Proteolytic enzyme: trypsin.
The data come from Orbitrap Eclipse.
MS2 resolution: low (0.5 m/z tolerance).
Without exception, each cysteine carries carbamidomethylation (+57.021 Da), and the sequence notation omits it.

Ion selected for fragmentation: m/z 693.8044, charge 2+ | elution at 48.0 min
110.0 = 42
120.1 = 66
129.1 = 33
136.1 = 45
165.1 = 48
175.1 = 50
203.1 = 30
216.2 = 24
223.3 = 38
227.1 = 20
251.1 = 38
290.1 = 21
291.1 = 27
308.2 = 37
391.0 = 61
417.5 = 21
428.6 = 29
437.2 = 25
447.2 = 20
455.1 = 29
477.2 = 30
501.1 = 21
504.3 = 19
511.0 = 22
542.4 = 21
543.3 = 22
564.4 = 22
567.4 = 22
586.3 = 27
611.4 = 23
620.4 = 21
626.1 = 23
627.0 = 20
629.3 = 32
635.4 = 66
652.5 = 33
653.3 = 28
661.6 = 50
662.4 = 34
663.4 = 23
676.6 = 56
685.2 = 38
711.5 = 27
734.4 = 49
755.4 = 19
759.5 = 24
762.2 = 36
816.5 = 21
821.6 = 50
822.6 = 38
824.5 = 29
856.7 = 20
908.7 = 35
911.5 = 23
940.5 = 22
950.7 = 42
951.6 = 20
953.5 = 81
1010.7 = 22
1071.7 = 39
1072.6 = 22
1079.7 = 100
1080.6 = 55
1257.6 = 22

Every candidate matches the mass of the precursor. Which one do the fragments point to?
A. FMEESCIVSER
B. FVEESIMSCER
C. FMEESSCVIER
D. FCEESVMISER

Candidate D: FCEESVMISER.

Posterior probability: 99%
Fragment ions:
y1 175.1
b2-H2O 290.1
b2 308.2
b3 437.2
y4 504.3
y10++ 620.4
y5 635.4
parent-H2O++ 685.2
y6 734.4
y7 821.6
y8 950.7
y8 isotope 951.6
y9 1079.7
y9 isotope 1080.6